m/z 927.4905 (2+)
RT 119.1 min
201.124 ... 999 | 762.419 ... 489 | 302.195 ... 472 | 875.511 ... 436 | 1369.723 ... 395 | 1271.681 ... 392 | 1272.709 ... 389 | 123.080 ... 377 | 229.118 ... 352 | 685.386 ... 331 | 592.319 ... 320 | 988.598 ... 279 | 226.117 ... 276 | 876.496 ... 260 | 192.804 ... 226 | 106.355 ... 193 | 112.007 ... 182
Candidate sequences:
  DLEAGPPDAILGIAQAFR (90%)
Elemental formula: C83H132N22O26
Precursor error: -1.0 ppm
Protein match: aspartate transaminase (AAT_1, B7G9Y7)
Position in protein: 37-54
Organism: Phaeodactylum tricornutum
Measured neutral mass: 1852.966 Da
Fragment assignments: 201.12 -> a2 | 762.42 -> y7 | 875.51 -> y8 | 229.12 -> b2 | 592.32 -> y5 | 988.60 -> y9 | 226.12 -> internal AGP

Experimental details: The analysed material came from Phaeodactylum tricornutum. Sample details: strain: Pt1 CCMP2561; material: cells; time: 7 days. The digest was prepared with trypsin. Mass spectrometer Q Exactive HF, fragmentation HCD.